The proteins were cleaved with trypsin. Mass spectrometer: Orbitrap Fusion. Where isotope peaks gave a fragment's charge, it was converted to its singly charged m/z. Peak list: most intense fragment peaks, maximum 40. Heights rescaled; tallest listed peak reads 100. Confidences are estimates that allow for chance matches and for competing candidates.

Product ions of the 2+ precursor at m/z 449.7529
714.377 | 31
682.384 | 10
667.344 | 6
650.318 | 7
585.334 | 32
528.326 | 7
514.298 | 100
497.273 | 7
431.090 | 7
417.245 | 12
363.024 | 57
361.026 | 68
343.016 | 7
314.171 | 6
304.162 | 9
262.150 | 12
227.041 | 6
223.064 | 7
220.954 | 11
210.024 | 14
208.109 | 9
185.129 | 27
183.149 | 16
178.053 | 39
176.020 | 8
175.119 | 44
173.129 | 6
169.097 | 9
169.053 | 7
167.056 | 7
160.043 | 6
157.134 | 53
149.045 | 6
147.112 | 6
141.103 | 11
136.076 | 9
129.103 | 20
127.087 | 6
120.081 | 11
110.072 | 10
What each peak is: y1 (175.119); y2 (304.162); b3 (314.171); y3 (417.245); y4-NH3 (497.273); y4 (514.298); y5 (585.334)
Plausible peptides:
1. ELAAPIER, 99%
Formula: C39H67N11O13
Calculated mass: 897.4920 Da
Matched intensity: 29%
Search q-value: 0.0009
Observed mass: 897.491 Da
Order not shown by the fragments: E1-A3